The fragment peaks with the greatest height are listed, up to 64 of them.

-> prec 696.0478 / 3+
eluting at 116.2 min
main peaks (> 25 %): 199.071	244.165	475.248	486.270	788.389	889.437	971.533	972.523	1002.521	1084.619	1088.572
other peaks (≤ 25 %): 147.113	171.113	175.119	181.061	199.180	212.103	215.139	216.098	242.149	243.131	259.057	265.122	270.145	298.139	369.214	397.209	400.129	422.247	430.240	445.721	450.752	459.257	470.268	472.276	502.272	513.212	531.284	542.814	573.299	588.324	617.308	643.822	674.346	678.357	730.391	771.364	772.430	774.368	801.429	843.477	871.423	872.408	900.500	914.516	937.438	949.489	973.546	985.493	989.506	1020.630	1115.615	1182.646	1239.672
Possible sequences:
1) AVAIM(+15.99)KAAAGALITNTNSQPK: 99%
Calculated mass: 2085.1252 Da
Precursor mass error: -1.7 ppm
Matched intensity: 51%
Cleavages seen: 14 of 20
Residues the ladder does not order: A1-V2, I4-M5, K6-A9, S18-Q19
Annotated peaks:
889.437 → y8
971.533 → b11
1002.521 → y9
788.389 → y7
1084.619 → b12
244.165 → y2
486.270 → b11(2+)
872.408 → y8-NH3
450.752 → b10(2+)
674.346 → y6
171.113 → b2
242.149 → b3
843.477 → b9
459.257 → y4
215.139 → int IT
900.500 → b10
216.098 → int TN
573.299 → y5
871.423 → y8-H2O
542.814 → b12(2+)
771.364 → y7-NH3
985.493 → y9-NH3
502.272 → b5
1115.615 → y10
147.113 → y1

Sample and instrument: Experimental condition: organism: Synechococcus; treatment: uninfected. The enzyme used for digestion was trypsin. The mass spectrometer used was Q Exactive, with HCD as the fragmentation method.